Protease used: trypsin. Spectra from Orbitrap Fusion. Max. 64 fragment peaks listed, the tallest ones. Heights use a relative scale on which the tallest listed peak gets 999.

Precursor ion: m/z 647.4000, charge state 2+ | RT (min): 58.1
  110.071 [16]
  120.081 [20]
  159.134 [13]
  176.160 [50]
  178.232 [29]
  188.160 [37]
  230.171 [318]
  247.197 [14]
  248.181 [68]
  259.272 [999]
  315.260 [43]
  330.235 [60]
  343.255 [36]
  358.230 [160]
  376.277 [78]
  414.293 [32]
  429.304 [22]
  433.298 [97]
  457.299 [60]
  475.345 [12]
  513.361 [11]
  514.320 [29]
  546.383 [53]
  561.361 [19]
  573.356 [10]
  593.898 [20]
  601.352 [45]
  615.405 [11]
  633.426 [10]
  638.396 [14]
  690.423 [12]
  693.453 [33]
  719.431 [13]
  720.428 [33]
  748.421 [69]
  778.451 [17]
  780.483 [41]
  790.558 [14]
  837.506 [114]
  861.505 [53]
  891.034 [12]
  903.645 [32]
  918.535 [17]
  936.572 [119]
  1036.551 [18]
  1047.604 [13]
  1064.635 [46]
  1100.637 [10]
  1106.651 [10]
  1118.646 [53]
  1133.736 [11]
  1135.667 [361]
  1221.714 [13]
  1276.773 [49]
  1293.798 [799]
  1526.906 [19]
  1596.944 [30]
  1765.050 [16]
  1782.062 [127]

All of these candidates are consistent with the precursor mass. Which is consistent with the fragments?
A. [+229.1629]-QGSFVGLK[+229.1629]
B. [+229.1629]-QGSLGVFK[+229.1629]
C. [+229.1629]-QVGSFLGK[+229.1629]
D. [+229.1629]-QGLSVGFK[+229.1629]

Candidate C. Ion matches (b and y): 6 for A, 4 for B, 14 for C and 4 for D.

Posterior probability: 0.99
Peak labels: imm F at 120.081; intact tag at 230.171; a(1) at 330.235; b(1) at 358.230; y(1) at 376.277; a(2) at 429.304; y(2) at 433.298; b(2) at 457.299; b(3) at 514.320; y(3) at 546.383; a(4) at 573.356; b(4) at 601.352; precursor-H2O(2+) at 638.396; y(4) at 693.453; a(5) at 720.428; b(5) at 748.421; y(5) at 780.483; y(6) at 837.506; b(6) at 861.505; b(7) at 918.535; y(7) at 936.572; precursor at 1293.798